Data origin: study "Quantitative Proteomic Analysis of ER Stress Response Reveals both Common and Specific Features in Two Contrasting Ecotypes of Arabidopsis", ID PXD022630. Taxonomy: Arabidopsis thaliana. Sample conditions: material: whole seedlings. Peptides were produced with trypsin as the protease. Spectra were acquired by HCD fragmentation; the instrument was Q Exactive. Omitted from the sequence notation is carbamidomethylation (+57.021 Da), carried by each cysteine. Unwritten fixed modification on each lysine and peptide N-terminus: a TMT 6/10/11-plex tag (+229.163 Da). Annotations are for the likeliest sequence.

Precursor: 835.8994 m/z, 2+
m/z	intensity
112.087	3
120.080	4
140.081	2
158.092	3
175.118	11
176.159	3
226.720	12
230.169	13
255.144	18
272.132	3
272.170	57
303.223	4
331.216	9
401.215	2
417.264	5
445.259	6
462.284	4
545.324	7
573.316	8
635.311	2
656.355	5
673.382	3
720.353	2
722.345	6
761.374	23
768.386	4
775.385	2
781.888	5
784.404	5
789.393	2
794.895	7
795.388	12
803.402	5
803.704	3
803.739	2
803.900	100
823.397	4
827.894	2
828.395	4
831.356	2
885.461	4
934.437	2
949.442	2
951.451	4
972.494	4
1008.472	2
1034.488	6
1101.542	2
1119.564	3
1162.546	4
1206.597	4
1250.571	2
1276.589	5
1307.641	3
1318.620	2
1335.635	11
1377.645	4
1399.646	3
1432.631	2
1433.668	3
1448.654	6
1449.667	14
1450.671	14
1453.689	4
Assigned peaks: R-NH3 immonium = 112.087, F immonium = 120.080, y1-NH3 = 158.092, y1 = 175.118, tag ion = 230.169, y2-NH3 = 255.144, y2 = 272.170, a1 = 303.223, b1 = 331.216, y3 = 401.215, a2 = 417.264, b2 = 445.259, a3 = 545.324, b3 = 573.316, y5 = 635.311, b4-CH4SO = 656.355, b4 = 720.353, y6 = 722.345, b5-CH4SO = 784.404, precursor-CH4SO^2 = 803.900, y7 = 823.397, b6-CH4SO = 885.461, y8-NH3 = 934.437, b6 = 949.442, y8 = 951.451, b7-CH4SO = 972.494, y9-CH4SO = 1034.488, b8-CH4SO = 1119.564, y10-CH4SO = 1162.546, b9-CH4SO = 1206.597, y11-CH4SO = 1276.589, b10-CH4SO = 1335.635, b10 = 1399.646
Putative IDs:
  TNQM(ox)QTSFSEPR: very high
Mods: oxidation on M4
Calculated monoisotopic mass: 1669.7933 Da
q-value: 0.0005
Measured neutral mass: 1669.784 Da
Cleavage: one end was not made by the enzyme
Order not fixed by the main ion series: F8-S9